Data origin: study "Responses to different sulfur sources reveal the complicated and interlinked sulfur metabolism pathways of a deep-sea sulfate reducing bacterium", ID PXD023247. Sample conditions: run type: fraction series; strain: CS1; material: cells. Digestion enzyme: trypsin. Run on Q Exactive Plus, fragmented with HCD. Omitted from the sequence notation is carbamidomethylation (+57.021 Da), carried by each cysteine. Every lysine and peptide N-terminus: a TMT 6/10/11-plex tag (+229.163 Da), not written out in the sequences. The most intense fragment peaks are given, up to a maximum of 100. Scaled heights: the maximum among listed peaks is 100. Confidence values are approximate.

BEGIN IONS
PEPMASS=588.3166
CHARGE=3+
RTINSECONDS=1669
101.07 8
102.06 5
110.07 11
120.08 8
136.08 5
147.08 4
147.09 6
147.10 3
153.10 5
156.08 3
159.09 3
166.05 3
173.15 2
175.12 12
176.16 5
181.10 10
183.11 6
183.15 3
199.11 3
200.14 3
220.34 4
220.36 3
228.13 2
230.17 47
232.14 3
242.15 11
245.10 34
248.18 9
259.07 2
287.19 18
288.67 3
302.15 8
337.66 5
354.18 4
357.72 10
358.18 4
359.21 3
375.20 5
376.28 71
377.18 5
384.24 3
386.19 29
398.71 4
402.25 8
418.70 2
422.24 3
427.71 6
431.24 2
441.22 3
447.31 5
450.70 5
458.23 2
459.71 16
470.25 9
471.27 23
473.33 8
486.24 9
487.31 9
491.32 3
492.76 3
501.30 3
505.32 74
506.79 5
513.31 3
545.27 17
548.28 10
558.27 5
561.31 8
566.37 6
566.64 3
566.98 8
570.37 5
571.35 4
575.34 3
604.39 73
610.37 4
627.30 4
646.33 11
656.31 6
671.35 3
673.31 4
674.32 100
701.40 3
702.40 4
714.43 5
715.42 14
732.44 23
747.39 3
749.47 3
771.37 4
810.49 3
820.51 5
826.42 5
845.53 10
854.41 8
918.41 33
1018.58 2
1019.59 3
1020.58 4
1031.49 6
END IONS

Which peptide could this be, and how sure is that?
EGEEPM[Oxidation]LQVEK 0.99

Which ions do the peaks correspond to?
{"376.28": "y1", "505.32": "y2", "604.39": "y3", "732.44": "y4", "845.53": "y5", "359.21": "b1", "545.27": "b3", "674.32": "b4", "771.37": "b5", "918.41": "b6", "1031.49": "b7", "487.31": "y2-H2O", "714.43": "y4-H2O", "715.42": "y4-NH3", "357.72": "y4-H2O²⁺", "656.31": "b4-H2O", "854.41": "b6-CH4SO", "646.33": "a4", "566.98": "prec-CH4SO³⁺", "200.14": "int. QV-CO", "228.13": "int. QV", "242.15": "int. LQ", "245.10": "int. PM[Oxidation]", "358.18": "int. PM[Oxidation]L", "486.24": "int. PM[Oxidation]LQ", "101.07": "Q immonium", "102.06": "E immonium", "230.17": "tag ion"}

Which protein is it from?
Acyl-CoA dehydrogenase (E8L03_08910, A0ABX6NEM8), residues 178 to 188 (other genes whose proteins hold it: 1).